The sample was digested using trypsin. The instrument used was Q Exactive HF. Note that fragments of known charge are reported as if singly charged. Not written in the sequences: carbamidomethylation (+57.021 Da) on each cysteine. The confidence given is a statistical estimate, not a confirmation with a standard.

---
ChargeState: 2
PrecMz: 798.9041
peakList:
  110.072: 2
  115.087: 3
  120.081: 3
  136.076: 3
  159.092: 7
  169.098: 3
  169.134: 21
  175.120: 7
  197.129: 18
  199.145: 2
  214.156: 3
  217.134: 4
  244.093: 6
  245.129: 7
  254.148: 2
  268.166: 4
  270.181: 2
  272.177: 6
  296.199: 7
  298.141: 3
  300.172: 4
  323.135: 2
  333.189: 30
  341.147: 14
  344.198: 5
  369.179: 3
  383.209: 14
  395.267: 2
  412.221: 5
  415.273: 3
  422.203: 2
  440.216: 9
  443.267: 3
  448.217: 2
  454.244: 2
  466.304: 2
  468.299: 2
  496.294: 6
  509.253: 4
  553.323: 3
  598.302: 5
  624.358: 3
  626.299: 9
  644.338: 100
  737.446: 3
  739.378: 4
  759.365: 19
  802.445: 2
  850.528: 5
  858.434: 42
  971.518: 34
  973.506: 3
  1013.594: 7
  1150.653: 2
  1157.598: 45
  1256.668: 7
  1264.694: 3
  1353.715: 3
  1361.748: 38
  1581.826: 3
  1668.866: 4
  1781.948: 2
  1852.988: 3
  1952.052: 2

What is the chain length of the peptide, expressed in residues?
Its length is 15 residues.

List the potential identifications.
GDAPVWIVDPVDGTR
Reliability: 99%

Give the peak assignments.
* 159.092 = W immonium
* 169.098 = int AP
* 169.134 = int PV-CO
* 175.120 = y_1
* 197.129 = int PV
* 244.093 = b_3
* 268.166 = int APV
* 272.177 = int WI-CO
* 300.172 = int WI
* 323.135 = b_4-H2O
* 333.189 = y_3
* 341.147 = b_4
* 369.179 = int PVDG
* 383.209 = int PVW
* 412.221 = a_5
* 422.203 = b_5-H2O
* 440.216 = b_5
* 448.217 = y_4
* 454.244 = int APVW
* 496.294 = int PVWI
* 598.302 = a_6
* 626.299 = b_6
* 644.338 = y_6
* 739.378 = b_7
* 759.365 = y_7
* 858.434 = y_8
* 971.518 = y_9
* 1157.598 = y_10
* 1256.668 = y_11
* 1353.715 = y_12

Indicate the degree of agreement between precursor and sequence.
The computed m/z is 798.9045; the error is therefore -0.5 ppm.

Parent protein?
inositol-phosphate phosphatase (suhB1, A0ABY3YVV2), residues 112 to 126.

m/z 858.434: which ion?
m/z 858.434 is y_8: the last 8 residues (VDPVDGTR), charge 1+.

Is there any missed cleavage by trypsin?
No.